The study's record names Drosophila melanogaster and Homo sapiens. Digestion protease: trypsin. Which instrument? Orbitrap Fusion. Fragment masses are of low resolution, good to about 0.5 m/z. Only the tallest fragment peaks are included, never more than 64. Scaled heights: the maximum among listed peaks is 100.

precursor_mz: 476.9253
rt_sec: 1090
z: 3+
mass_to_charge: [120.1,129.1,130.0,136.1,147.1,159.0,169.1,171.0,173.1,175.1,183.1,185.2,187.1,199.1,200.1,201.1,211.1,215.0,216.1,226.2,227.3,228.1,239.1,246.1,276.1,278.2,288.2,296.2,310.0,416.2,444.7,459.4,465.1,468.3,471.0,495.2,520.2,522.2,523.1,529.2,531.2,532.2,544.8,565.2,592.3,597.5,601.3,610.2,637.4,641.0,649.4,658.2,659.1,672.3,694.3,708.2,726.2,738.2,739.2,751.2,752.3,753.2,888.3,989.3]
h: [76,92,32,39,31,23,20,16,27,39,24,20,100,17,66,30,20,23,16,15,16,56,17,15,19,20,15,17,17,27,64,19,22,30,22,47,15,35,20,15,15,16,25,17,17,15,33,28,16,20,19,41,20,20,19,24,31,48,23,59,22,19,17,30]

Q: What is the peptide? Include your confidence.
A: {"INIVTHGYDAIGR": "99%"}

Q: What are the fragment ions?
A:
a2 200.1
y8^2 444.7
y7 751.2
b2 228.1
y9^2 495.2
y12^2 658.2
imm Y 136.1
y1 175.1
y11^2 601.3
y9 989.3
y3^2 173.1
y4 416.2
y10^2 544.8
y2-NH3 215.0
parent-H2O^3 471.0
y7 M+1 752.3
b2-NH3 211.1
y6 694.3
y12-H2O^2 649.4
y8 888.3
y5 531.2

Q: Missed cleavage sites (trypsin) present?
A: No, none.

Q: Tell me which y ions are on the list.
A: y1, y3, y4, y5, y6, y7, y8, y9, y10, y11 and y12.